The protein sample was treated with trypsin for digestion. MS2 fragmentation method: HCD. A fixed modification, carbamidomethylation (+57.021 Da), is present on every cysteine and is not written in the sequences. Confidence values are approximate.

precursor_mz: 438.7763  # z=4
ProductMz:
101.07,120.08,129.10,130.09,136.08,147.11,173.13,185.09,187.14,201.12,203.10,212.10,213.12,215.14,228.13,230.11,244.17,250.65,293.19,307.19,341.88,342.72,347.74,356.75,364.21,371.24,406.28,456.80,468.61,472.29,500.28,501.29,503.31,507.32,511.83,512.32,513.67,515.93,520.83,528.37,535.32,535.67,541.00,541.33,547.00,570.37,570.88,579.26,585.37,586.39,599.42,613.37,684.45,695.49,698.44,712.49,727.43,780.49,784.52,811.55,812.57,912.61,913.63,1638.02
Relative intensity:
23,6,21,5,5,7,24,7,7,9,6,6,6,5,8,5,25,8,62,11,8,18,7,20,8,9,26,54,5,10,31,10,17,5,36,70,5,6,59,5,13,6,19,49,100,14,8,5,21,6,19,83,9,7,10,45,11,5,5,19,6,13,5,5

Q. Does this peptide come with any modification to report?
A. No, there is none to report.

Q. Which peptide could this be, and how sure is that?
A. ITRELVQTVLARKPK, secure, 99%

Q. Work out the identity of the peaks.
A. 101.07 -> imm(Q), 129.10 -> y1-H2O, 130.09 -> y1-NH3, 147.11 -> y1, 173.13 -> internal TV-CO, 187.14 -> a2, 201.12 -> internal TV, 212.10 -> internal QT-H2O, 215.14 -> b2, 228.13 -> internal VQ, 230.11 -> internal QT, 244.17 -> y2, 250.65 -> b4^2, 307.19 -> b5^2, 356.75 -> y6^2, 371.24 -> b3, 406.28 -> y7^2, 456.80 -> y8^2, 500.28 -> b4, 511.83 -> y9-H2O^2, 512.32 -> y9-NH3^2, 520.83 -> y9^2, 528.37 -> y4, 547.00 -> y14^3, 570.37 -> y10^2, 585.37 -> a5, 613.37 -> b5, 712.49 -> y6, 811.55 -> y7, 912.61 -> y8